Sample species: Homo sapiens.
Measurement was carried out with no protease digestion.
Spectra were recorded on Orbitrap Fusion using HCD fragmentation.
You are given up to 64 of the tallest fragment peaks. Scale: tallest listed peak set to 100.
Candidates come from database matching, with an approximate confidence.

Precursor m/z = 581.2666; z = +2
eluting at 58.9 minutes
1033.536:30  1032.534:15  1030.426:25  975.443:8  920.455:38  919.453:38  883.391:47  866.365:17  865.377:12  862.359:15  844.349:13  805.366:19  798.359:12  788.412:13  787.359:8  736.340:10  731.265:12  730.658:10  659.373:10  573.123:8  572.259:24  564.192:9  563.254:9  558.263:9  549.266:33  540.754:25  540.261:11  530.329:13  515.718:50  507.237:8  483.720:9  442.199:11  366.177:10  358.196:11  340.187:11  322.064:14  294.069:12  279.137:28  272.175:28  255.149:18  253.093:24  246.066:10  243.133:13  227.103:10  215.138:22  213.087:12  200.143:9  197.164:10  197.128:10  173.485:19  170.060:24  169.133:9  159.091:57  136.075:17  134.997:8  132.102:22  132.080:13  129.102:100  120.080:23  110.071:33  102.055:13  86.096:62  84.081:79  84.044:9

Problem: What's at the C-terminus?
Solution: It is leucine or isoleucine (L/I).

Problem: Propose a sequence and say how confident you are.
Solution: WLDHTTEM[Oxidation]L
Probability: 99%

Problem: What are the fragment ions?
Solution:
86.096 imm L/I
159.091 imm W
515.718 b8(2+)
883.391 b7
549.266 precursor-CH4SO(2+)
110.071 imm H
279.137 y2
272.175 a2
1030.426 b8
572.259 precursor-H2O(2+)
132.102 y1
215.138 y2-CH4SO
862.359 y7
102.055 imm E
844.349 y7-H2O
865.377 b7-H2O
798.359 y7-CH4SO
442.199 b7(2+)
736.340 b6-H2O
366.177 internal LDH
84.044 imm E-H2O
975.443 y8

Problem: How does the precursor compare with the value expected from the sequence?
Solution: The error is +1.2 ppm, given a calculated m/z of 581.2659.

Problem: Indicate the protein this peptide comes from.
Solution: Paraneoplastic antigen-like protein 6A (PNMA6A, P0CW24), residues 174 to 182.

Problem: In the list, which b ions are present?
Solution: b7 and b8.

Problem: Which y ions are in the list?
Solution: y1, y2, y7 and y8.